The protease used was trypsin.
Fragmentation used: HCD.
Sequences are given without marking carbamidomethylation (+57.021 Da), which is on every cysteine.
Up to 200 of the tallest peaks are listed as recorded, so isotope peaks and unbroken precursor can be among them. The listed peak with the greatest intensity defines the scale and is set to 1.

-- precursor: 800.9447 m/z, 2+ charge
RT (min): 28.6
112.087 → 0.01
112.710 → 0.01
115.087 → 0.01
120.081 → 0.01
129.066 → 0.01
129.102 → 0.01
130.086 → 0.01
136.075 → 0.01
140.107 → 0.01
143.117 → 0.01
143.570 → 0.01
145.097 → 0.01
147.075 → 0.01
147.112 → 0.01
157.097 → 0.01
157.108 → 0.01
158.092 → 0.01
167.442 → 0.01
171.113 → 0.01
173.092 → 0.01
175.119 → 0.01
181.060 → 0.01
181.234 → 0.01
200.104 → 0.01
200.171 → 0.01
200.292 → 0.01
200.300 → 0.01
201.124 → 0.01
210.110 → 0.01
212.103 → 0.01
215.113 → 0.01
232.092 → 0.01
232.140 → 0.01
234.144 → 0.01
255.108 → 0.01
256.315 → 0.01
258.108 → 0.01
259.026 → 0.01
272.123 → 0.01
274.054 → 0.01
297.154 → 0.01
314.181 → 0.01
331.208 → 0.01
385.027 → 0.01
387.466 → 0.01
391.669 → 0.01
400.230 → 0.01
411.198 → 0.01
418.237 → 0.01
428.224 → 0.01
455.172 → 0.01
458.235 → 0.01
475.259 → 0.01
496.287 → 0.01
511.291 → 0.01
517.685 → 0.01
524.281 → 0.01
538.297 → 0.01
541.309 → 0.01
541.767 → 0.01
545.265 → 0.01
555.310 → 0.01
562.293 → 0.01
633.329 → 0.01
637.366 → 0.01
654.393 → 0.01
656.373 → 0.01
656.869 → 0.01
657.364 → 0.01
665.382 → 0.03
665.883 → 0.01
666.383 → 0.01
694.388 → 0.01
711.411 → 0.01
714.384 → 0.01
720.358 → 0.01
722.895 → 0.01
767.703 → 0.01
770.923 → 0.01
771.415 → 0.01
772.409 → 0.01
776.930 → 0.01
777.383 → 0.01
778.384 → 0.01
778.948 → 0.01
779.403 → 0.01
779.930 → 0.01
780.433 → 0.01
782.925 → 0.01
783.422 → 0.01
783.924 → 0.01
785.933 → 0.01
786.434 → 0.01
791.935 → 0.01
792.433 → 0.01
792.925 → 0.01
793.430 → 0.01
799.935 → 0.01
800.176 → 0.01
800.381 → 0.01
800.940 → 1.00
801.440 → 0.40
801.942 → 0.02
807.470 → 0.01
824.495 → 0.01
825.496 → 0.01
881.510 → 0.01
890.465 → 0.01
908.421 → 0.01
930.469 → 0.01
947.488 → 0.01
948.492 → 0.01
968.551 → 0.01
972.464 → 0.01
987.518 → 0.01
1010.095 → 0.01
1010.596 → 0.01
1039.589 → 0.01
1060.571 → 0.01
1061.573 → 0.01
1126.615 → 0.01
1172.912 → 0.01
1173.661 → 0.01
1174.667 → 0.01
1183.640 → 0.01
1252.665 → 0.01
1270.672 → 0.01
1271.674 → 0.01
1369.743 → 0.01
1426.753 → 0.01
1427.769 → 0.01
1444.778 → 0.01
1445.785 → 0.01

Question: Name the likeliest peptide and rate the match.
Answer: GVDRLLGLGSASGSVGR
Posterior probability: 0.99

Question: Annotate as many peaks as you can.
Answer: 112.087 Imm-R-NH3, 129.102 a2, 143.117 LG-CO internal, 157.097 b2, 157.108 y1-H2O, 158.092 y1-NH3, 171.113 LG internal, 175.119 y1, 215.113 y2-NH3, 232.092 SGS internal, 232.140 y2, 272.123 b3, 314.181 y3-NH3, 331.208 y3, 400.230 y4-H2O, 411.198 b4-NH3, 418.237 y4, 428.224 b4, 458.235 y5-NH3, 475.259 y5, 511.291 b11-H2O++, 524.281 b5-NH3, 541.309 b5, 545.265 y6-NH3, 562.293 y6, 633.329 y7, 637.366 b6-NH3, 654.393 b6, 656.373 y14-H2O++, 656.869 y14-NH3++, 665.382 y14++, 665.883 y14++ isotope, 666.383 y14++ 2nd isotope, 694.388 b7-NH3, 711.411 b7, 714.384 y15-NH3++, 720.358 y8, 722.895 y15++, 777.383 y9, 778.384 y9 isotope, 791.935 parent-H2O++, 792.433 parent-H2O++ isotope, 800.940 parent++, 801.440 parent++ isotope, 801.942 parent++ 2nd isotope, 807.470 b8-NH3, 824.495 b8, 825.496 b8 isotope, 881.510 b9, 890.465 y10, 930.469 y11-NH3, 947.488 y11, 948.492 y11 isotope, 968.551 b10, 1039.589 b11, 1060.571 y12, 1061.573 y12 isotope, 1126.615 b12, 1173.661 y13, 1174.667 y13 isotope, 1183.640 b13, 1252.665 b14-H2O, 1270.672 b14, 1271.674 b14 isotope, 1369.743 b15, 1426.753 b16, 1427.769 b16 isotope, 1444.778 y15, 1445.785 y15 isotope